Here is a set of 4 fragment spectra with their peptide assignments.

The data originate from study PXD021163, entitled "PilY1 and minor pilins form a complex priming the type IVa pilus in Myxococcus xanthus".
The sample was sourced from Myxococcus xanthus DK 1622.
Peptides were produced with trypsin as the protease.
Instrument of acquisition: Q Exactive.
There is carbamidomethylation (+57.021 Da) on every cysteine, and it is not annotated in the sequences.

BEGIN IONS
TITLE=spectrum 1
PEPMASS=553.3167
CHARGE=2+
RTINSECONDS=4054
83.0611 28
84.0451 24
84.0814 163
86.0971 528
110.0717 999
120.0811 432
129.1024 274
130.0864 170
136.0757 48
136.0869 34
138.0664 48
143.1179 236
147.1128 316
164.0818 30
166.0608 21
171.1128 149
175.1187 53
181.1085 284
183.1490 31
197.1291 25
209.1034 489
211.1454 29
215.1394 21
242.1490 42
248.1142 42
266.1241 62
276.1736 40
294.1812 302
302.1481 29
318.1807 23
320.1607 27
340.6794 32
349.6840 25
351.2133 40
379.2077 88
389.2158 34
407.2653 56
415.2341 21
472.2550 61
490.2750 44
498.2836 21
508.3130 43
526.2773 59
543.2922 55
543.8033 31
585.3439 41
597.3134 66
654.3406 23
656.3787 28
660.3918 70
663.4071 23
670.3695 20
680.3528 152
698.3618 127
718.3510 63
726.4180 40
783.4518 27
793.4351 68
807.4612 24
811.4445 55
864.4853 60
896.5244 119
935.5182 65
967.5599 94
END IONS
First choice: HAGIFATIFK with an M+1 precursor
Confidence in the match: high, 90%
Theoretical neutral mass: 1103.6128 Da; Cleavages seen: 9 of 9
Assignments: y1 147.1128, y2 294.1812, y3 407.2653, y4 508.3130, y6 726.4180, y8 896.5244, y9 967.5599, b2 209.1034, b3 266.1241, b4 379.2077, b5 526.2773, b6 597.3134, b7 698.3618, b7++ 349.6840, b8 811.4445, y1-H2O 129.1024, y1-NH3 130.0864, b3-H2O 248.1142, b7-H2O 680.3528, b7-H2O++ 340.6794, b8-H2O 793.4351, a2 181.1085, a4 351.2133, a5 498.2836, a7 670.3695, a8 783.4518, p-H2O++ 543.8033, internal TI-H2O 197.1291, internal TI 215.1394, internal FAT-H2O 302.1481, internal GIF 318.1807, internal FAT 320.1607, internal AGIF 389.2158, imm(K-NH3) 84.0814, imm(L/I) 86.0971, imm(H) 110.0717, imm(F) 120.0811
Apparently also in the isolation window: GLAGFGLTIEK (2+), giving b2 171.1128, b3 242.1490, y6 660.3918, y7 807.4612, y8 864.4853, y9 935.5182

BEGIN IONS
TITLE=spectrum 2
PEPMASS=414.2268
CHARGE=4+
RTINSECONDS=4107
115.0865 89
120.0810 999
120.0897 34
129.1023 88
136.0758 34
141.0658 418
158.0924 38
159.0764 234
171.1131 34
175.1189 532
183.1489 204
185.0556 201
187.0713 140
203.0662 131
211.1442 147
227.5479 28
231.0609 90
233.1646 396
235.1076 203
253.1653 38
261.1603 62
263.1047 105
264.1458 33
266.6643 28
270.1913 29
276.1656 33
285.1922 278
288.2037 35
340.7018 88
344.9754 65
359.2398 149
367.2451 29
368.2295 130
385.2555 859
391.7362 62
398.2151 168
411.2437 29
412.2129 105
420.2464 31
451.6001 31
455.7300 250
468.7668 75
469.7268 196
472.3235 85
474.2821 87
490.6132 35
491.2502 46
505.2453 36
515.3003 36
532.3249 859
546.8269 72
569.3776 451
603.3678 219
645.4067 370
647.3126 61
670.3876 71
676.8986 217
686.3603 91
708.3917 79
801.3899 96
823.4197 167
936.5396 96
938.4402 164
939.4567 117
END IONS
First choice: ADDFLRPGHIFPLR
Confidence in the match: very high, 99%
Theoretical neutral mass: 1652.8787 Da; Cleavages seen: 12 of 13; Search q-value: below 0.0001
Assignments: y1 175.1189, y2 288.2037, y3 385.2555, y4 532.3249, y4++ 266.6643, y5 645.4067, y6++ 391.7362, y7++ 420.2464, y8 936.5396, y8++ 468.7668, y9++ 546.8269, y10++ 603.3678, y11++ 676.8986, y11+++ 451.6001, b2 187.0713, b9++ 505.2453, y1-NH3 158.0924, y2-H2O 270.1913, y3-H2O 367.2451, y3-NH3 368.2295, y4-NH3 515.3003, a2 159.0764, internal PL-CO 183.1489, internal DD-CO 203.0662, internal PL 211.1442, internal DD 231.0609, internal FL-CO 233.1646, internal DF-CO 235.1076, internal FL 261.1603, internal DF 263.1047, internal HIF 398.2151, imm(F) 120.0810

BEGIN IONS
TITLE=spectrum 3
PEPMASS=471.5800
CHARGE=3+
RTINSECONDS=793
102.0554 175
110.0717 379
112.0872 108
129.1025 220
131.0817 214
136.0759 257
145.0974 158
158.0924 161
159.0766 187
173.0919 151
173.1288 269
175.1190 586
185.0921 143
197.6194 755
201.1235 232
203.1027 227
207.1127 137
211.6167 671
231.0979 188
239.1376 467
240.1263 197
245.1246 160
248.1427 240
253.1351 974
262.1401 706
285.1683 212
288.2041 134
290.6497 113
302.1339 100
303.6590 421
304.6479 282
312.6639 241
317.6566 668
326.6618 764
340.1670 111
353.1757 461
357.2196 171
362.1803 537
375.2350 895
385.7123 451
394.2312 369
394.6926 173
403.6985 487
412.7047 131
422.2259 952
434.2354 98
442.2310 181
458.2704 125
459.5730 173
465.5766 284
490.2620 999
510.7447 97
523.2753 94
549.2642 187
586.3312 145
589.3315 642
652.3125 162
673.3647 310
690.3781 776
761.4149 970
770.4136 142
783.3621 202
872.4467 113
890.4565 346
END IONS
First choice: RAGHTEATVDLSR
Confidence in the match: very high, 99%
Theoretical neutral mass: 1411.7168 Da; Cleavages seen: 9 of 12; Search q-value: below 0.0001
Assignments: y1 175.1190, y3 375.2350, y4 490.2620, y5 589.3315, y6 690.3781, y7 761.4149, y8 890.4565, b3 285.1683, b4 422.2259, b4++ 211.6167, b5 523.2753, b5++ 262.1401, b6 652.3125, b6++ 326.6618, b7++ 362.1803, b8++ 412.7047, y1-NH3 158.0924, y2-NH3 245.1246, y8-H2O 872.4467, b4-NH3++ 203.1027, b5-H2O++ 253.1351, b6-H2O++ 317.6566, b7-H2O++ 353.1757, b8-H2O++ 403.6985, b10-H2O++ 510.7447, a4 394.2312, p-H2O+++ 465.5766, internal TV-CO 173.1288, internal TV 201.1235, internal TE 231.0979, internal TEA 302.1339, imm(E) 102.0554, imm(H) 110.0717, imm(R-NH3) 112.0872
Apparently also in the isolation window: TAPSGAPSVR (2+), giving b2 173.0919, y4 458.2704, y6 586.3312, y7 673.3647, y8 770.4136

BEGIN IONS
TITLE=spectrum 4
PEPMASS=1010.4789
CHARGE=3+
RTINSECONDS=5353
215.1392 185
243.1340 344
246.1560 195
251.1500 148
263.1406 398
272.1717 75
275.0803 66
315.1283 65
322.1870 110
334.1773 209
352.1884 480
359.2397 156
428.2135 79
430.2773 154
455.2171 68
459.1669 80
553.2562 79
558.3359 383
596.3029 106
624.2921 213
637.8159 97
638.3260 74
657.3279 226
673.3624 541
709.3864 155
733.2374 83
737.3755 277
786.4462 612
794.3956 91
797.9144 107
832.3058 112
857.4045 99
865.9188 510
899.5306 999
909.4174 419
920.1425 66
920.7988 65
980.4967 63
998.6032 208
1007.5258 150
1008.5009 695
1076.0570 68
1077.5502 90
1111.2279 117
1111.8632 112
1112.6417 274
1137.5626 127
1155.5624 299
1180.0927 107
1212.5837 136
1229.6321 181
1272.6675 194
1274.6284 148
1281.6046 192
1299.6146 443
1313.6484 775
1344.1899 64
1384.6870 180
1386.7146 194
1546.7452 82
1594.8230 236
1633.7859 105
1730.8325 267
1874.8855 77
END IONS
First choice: LHAACALGDVFGSPSCNCNVLLDQALAR
Confidence in the match: high, 90%
Theoretical neutral mass: 3028.4317 Da; Cleavages seen: 24 of 27; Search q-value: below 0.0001
Assignments: y2 246.1560, y3 359.2397, y4 430.2773, y5 558.3359, y6 673.3624, y7 786.4462, y8 899.5306, y9 998.6032, y10 1112.6417, y11 1272.6675, y12 1386.7146, y13 1546.7452, y14 1633.7859, y15 1730.8325, y15++ 865.9188, y17 1874.8855, b2 251.1500, b3 322.1870, b5 553.2562, b6 624.2921, b7 737.3755, b8 794.3956, b9 909.4174, b9++ 455.2171, b10 1008.5009, b11 1155.5624, b12 1212.5837, b13 1299.6146, y15-NH3++ 857.4045, b13-H2O 1281.6046, a7 709.3864, a10 980.4967, internal CN 275.0803, internal DQA 315.1283, internal LDQA 428.2135, internal PSCN 459.1669, internal PSCNCN 733.2374